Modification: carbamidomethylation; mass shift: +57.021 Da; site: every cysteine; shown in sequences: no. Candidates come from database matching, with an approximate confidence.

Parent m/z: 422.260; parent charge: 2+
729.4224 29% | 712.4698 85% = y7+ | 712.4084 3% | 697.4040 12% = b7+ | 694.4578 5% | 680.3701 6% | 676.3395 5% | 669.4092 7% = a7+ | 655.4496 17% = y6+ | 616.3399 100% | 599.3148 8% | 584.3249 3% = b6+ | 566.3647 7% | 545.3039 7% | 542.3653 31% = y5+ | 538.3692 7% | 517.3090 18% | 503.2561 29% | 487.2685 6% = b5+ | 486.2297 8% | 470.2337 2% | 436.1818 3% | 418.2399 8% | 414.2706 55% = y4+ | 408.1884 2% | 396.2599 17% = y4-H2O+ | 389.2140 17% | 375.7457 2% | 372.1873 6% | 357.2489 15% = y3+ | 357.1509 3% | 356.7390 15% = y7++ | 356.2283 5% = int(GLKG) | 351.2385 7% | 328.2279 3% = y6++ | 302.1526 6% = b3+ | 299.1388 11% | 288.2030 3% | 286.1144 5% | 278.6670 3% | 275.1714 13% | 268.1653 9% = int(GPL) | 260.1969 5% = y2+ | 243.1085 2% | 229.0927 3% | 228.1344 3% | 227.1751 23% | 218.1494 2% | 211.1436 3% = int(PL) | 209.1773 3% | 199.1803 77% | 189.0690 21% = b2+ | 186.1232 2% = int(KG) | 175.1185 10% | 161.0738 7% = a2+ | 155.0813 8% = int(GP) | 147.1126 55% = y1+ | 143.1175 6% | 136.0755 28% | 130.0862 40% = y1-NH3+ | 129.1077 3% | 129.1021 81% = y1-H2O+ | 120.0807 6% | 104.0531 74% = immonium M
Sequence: MGLKGPLK
Match probability: 0.99
Elemental formula: C38H70N10O9S
Theoretical neutral mass: 842.5048 Da
Backbone bonds with an ion: 7 of 7
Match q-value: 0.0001
From protein: Isocitrate dehydrogenase [NAD] subunit alpha, mitochondrial (IDH3A, P50213)
Position in protein: 93-100
Taxon: Homo sapiens

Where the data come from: Sample species: Homo sapiens. Sample details: material: right atrium biopsy; clinical group: mitral valve regurgitation; fraction: 10. Proteolysis was carried out with trypsin. Recorded with HCD fragmentation (instrument: Q Exactive).